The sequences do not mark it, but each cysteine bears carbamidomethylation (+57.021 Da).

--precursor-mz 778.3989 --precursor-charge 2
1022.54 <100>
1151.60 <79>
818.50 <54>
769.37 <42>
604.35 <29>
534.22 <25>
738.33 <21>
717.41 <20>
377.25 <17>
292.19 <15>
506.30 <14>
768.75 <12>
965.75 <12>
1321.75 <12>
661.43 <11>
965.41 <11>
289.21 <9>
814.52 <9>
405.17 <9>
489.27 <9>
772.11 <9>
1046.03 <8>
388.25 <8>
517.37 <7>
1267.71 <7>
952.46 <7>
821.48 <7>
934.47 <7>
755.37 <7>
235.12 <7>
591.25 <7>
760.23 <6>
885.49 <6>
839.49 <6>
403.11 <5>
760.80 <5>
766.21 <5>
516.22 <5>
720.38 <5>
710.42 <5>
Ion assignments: 289.21 y3 +AAK, 388.25 y4 +V, 517.37 y5 +E, 604.35 y6 +S, 717.41 y7 +I, 818.50 y8 +T, 965.41 y9 +F, 1022.54 y10 +G, 1151.60 y11 +E, 1321.75 y13 +GL, 661.43 y13 2+, 235.12 b2 +YA, 292.19 b3 +G, 405.17 b4 +L, 534.22 b5 +E, 591.25 b6 +G, 738.33 b7 +F, 839.49 b8 +T, 952.46 b9 +I, 1267.71 b12 +SEV, 516.22 b5-H2O, 720.38 b7-H2O, 821.48 b8-H2O, 934.47 b9-H2O, 377.25 a4, 506.30 a5, 710.42 a7, 769.37 precursor-H2O 2+
Leading candidate: YAGLEGFTISEVAAK (almost certain, 99%)
Modified residues: none | Theoretical neutral mass: 1554.7930 Da | Precursor error: -6.2 ppm | Bonds covered: 11 of 14 | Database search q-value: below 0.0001 | Source protein: Enoyl-[acyl-carrier-protein] reductase (NADH) (AB1Y20_005054, A0AB34J283) | Protein positions: 138-152 | Taxon: Prymnesium parvum | Observed mass: 1554.783 Da | Residues whose order the peaks leave open: Y1-A2, A13-K15

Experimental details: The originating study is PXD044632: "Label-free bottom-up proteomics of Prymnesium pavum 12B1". The sample is from Prymnesium parvum. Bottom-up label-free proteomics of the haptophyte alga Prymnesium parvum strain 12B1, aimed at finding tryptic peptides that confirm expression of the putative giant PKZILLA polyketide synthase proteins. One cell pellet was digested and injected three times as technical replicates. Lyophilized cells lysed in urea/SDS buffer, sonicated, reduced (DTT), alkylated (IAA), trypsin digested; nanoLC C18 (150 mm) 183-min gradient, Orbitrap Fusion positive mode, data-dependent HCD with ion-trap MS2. Experimental condition: strain: 12B1; material: lyophilized cell pellet; extract: tryptic peptides (urea/SDS lysate). The peptides come from proteins digested with trypsin. Acquired on Orbitrap Fusion with CID. Fragment m/z values are accurate only to about 0.5.